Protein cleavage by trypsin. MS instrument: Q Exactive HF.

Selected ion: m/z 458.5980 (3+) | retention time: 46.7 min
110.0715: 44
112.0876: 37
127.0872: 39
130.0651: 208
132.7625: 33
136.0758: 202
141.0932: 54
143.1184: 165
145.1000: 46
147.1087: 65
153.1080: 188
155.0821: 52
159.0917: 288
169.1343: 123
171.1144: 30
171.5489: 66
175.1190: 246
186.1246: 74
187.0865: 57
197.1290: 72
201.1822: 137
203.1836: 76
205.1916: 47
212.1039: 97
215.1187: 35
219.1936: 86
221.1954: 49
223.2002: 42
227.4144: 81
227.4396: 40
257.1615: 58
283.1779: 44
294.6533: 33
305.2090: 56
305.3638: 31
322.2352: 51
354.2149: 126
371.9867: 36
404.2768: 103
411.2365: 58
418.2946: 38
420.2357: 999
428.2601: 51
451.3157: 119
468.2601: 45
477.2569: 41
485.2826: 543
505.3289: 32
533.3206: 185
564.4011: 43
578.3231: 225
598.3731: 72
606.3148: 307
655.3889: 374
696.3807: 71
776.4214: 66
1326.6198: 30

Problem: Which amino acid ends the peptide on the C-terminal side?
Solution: R, that is, arginine.

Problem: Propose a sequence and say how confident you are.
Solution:
1. [iTRAQ8plex]-DWLGLGGPVR: confident, 99%

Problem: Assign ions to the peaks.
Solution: 175.1190: y1 | 186.1246: y3^2 | 428.2601: y4 | 485.2826: y5 | 598.3731: y6 | 655.3889: y7 | 420.2357: b1 | 606.3148: b2 | 776.4214: b4 | 257.1615: y2-NH3 | 354.2149: y3-NH3 | 411.2365: y4-NH3 | 468.2601: y5-NH3 | 578.3231: a2 | 127.0872: internal GP-CO | 143.1184: internal LG-CO | 155.0821: internal GP | 169.1343: internal PV-CO | 171.1144: internal LG | 197.1290: internal PV | 212.1039: internal GGP | 112.0876: Imm-R-NH3 | 159.0917: Imm-W

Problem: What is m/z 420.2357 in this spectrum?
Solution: m/z 420.2357 is due to b1, that is, the first residue (D), charge 1+.

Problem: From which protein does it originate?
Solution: Single-strand-selective monofunctional uracil-DNA glycosylase 1 (SMUG1, A0A452E1S1), residues 160 to 169; number of other genes with the same peptide: 1.

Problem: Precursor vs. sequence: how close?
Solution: The mass error is -3.5 ppm, as the calculated m/z is 458.5996.

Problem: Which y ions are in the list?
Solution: y1, y3, y4, y5, y6 and y7.